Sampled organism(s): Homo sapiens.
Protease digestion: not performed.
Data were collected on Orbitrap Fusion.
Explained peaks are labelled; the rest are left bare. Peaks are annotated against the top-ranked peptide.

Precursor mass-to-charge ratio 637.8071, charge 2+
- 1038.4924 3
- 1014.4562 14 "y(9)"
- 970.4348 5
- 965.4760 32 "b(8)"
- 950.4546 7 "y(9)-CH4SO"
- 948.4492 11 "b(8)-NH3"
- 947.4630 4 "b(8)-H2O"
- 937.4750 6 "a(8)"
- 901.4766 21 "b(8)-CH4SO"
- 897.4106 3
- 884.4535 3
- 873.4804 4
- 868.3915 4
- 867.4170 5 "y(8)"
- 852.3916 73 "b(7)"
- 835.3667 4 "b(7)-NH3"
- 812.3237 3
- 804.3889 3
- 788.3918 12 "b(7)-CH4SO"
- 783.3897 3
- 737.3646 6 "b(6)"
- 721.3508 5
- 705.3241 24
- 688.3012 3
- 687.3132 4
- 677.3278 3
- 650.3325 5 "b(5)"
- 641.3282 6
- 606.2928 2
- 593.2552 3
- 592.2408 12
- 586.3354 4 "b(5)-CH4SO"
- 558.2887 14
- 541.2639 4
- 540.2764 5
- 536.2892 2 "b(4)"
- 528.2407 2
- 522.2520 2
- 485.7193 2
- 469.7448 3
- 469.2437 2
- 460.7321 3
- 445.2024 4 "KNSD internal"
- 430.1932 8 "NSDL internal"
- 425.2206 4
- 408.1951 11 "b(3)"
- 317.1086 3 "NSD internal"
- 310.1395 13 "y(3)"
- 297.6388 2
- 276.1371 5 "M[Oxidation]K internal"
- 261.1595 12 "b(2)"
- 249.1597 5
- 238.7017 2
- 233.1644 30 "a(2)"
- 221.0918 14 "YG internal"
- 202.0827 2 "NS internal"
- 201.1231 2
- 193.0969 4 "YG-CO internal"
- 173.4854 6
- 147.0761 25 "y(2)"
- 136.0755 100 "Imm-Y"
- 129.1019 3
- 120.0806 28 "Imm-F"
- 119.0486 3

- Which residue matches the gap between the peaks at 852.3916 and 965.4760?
  The gap amounts to 113.0844; the matching residue is leucine or isoleucine (L/I) at residue mass 113.0841.

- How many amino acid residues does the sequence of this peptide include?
  11 residues.

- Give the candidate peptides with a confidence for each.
  FLM[Oxidation]KNSDLYGA
Confidence in the match: 0.99
Close rivals: none found

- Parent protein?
  SHC SH2 domain-binding protein 1 (SHCBP1, Q8NEM2), residues 477 to 487.